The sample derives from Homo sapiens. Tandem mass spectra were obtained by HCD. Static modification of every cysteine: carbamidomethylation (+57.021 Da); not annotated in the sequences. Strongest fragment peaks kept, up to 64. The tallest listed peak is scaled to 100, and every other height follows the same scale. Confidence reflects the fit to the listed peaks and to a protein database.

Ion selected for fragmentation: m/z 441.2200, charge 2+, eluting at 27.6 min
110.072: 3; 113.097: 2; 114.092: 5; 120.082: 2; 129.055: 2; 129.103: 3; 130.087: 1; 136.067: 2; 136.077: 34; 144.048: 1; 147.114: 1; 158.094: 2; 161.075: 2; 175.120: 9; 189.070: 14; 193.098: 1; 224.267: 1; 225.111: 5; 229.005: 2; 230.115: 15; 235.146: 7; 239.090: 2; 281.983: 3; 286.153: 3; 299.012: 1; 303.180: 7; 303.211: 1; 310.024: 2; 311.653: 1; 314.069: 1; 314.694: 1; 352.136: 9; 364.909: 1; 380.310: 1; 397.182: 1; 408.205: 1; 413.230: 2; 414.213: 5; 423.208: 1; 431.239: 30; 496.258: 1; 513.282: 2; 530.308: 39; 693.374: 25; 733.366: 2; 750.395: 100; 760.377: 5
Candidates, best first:
1. MGYVQQR, probability 0.90
Modifications: none; Molecular formula: C37H60N12O11S; Calculated mass: 880.4225 Da; Error: +3.3 ppm; Intensity explained: 79%; Taxon: Homo sapiens; Residues the ladder does not order: none
Marked peaks: 750.40 y6; 530.31 y4; 136.08 immonium Y; 431.24 y3; 693.37 y5; 189.07 b2; 352.14 b3; 175.12 y1; 303.18 y2; 414.21 y3-NH3; 286.15 y2-NH3; 513.28 y4-NH3; 161.08 a2; 413.23 y3-H2O; 733.37 y6-NH3; 158.09 y1-NH3